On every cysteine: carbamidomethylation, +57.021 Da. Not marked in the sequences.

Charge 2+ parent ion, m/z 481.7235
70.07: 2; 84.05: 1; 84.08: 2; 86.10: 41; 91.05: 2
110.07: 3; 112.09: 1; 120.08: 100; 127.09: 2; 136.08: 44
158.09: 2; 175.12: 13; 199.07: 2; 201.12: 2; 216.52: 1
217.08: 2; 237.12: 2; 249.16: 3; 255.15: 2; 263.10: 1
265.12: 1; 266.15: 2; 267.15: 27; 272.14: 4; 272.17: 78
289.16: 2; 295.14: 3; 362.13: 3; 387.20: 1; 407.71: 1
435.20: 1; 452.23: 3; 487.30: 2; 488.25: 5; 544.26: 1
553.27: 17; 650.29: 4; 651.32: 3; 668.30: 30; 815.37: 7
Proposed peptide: FFDTYNR (99%)
Cleavages seen: 6 of 6 | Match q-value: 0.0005 | Protein: Argininosuccinate lyase (argH, O74026) | Position in protein: 183-189 | Protein's organism: Methanococcus maripaludis | Neutral mass: 961.432 Da | Residues whose order the peaks leave open: none
Assignments: 175.12: y1 +R; 289.16: y2 +N; 452.23: y3 +Y; 553.27: y4 +T; 668.30: y5 +D; 815.37: y6 +F; 295.14: b2 +FF; 158.09: y1-NH3; 272.14: y2-NH3; 435.20: y3-NH3; 650.29: y5-H2O; 267.15: a2; 199.07: internal-DT-H2O; 217.08: internal-DT; 237.12: internal-TY-CO; 263.10: internal-FD; 265.12: internal-TY; 112.09: immonium R-NH3; 120.08: immonium F; 136.08: immonium Y

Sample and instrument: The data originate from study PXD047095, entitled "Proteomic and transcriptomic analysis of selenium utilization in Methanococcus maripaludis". Species sampled: Methanococcus maripaludis. The study asks which genes and proteins of the methanogenic archaeon Methanococcus maripaludis respond to selenium supply. Five replicate cultures grown with selenite (culture 0) were serially passaged eight times in selenium-free medium (cultures 1 to 8), and the proteome and transcriptome of selenium-adequate and selenium-depleted cells were compared. Selenium sources and putative transporter mutants were further tested with a reporter strain. Cell pellets lysed in urea/thiourea, reduced with DTT, alkylated with iodoacetamide, trypsin digested, ZipTip C18 desalted; nanoLC on Acclaim PepMap C18 with label-free DDA on a Q Exactive HF via NanoMate. The sample: strain: JJ (DSM 2067); genome: CP026606; material: cells; medium: McSe medium. The protein sample was treated with trypsin for digestion. Method used for fragmentation: HCD.